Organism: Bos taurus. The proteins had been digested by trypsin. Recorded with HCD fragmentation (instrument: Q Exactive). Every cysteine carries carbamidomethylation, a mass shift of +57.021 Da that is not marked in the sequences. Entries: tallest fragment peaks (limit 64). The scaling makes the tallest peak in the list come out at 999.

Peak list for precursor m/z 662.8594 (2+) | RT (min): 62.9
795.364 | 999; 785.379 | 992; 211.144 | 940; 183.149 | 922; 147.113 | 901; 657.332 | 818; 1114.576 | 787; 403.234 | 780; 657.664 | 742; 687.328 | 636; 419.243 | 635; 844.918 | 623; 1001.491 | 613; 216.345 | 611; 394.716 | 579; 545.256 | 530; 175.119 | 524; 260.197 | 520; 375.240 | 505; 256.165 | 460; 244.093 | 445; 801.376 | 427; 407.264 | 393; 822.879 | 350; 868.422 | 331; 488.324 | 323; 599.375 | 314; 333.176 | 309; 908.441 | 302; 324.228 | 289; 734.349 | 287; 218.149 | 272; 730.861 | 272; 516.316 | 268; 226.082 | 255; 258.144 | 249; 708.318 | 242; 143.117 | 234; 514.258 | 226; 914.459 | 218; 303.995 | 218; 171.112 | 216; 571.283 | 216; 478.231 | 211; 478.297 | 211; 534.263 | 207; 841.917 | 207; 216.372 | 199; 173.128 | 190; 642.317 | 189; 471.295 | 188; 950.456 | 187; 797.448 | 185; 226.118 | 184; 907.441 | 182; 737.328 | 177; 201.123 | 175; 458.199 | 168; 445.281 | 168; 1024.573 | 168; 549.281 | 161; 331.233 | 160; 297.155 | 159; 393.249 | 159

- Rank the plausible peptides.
  PLLSLNPQEDAK
Conf.: 0.99

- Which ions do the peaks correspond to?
  147.113: y_1 +K, 218.149: y_2 +A, 333.176: y_3 +D, 687.328: y_6 +PQE, 801.376: y_7 +N, 914.459: y_8 +L, 1001.491: y_9 +S, 1114.576: y_10 +L, 211.144: b_2 +PL, 324.228: b_3 +L, 201.123: y_2-NH3, 549.281: y_10-NH3 2+, 393.249: b_4-H2O, 183.149: a_2